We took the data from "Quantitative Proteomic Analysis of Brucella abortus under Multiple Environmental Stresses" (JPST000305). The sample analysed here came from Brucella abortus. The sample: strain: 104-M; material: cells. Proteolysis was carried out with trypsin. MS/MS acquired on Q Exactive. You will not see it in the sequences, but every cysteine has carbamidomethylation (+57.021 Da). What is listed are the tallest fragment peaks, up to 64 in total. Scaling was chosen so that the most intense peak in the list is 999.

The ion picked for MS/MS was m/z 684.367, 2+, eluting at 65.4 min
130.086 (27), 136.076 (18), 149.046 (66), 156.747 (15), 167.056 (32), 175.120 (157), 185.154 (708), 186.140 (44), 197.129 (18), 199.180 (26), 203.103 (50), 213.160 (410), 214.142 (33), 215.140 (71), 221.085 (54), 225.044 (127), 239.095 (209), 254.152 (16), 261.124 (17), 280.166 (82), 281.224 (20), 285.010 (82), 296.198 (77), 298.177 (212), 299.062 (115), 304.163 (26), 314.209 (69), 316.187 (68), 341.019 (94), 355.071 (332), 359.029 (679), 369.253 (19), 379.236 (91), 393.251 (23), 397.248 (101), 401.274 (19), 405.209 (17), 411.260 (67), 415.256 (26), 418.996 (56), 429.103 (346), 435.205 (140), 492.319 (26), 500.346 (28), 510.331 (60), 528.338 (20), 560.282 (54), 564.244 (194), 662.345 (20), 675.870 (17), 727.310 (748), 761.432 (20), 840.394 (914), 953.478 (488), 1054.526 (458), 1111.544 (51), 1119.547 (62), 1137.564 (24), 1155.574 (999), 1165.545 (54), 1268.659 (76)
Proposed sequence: VLTTLLYEMER - 99%
Molecular formula: C61H102N14O19S
Monoisotopic mass: 1366.7166 Da
Explained intensity: 59%
Source protein: Beta-ketothiolase (phbA-1, Q57BB0)
Organism: Brucella abortus
Observed mass: 1366.719 Da
Peak labels:
imm Y	136.076
y(1)+	175.120
int(LT-H2O)	197.129
int(TT)	203.103
b(2)+	213.160
int(LT)	215.140
b(3)-H2O+	296.198
int(LTT-H2O)	298.177
y(2)+	304.163
b(3)+	314.209
int(LTT)	316.187
b(4)-H2O+	397.248
b(4)+	415.256
y(3)+	435.205
a(5)+	500.346
b(5)-H2O+	510.331
b(5)+	528.338
y(4)+	564.244
y(5)+	727.310
y(6)+	840.394
y(7)+	953.478
y(8)+	1054.526
y(9)-H2O+	1137.564
y(9)+	1155.574
y(10)+	1268.659